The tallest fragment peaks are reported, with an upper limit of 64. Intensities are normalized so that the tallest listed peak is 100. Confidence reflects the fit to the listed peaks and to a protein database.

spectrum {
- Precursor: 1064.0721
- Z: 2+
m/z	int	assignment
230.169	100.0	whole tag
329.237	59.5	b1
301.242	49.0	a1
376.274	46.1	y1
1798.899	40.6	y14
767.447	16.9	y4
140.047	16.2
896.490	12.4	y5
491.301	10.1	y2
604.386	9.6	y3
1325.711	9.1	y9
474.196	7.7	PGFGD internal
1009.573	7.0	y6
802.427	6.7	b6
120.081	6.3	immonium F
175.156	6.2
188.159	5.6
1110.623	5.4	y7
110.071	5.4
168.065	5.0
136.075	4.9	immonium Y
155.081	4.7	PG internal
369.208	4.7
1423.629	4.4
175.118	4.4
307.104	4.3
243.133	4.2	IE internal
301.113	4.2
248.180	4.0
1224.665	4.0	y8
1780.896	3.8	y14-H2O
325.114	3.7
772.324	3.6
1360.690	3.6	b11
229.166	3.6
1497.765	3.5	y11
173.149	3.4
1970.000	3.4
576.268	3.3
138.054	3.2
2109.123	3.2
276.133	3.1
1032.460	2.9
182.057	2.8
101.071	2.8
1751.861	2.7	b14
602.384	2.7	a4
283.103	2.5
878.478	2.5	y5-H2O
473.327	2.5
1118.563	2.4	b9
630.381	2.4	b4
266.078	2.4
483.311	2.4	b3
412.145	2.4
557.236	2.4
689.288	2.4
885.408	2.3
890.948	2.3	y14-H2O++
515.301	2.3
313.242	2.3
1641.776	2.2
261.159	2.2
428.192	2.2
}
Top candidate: (tmt)-VPGFGDTNTIEYLDK(tmt) (very high)
Modified residues: a TMT 6/10/11-plex tag on the N-terminus and a TMT 6/10/11-plex tag on K15 | Theoretical neutral mass: 2126.1301 Da | Precursor error: -0.2 ppm | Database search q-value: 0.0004 | Protein: Group XV phospholipase A2 (NEMVEDRAFT_v1g192479, A7SQQ2) | Residues: 111-125 | Neutral mass: 2126.130 Da

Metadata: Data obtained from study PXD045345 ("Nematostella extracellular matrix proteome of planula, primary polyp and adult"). Sample species: Nematostella vectensis. Recorded for this sample: material: decellularized mesoglea (extracellular matrix). Enzyme used for proteolysis: trypsin. The peptides were measured on Q Exactive.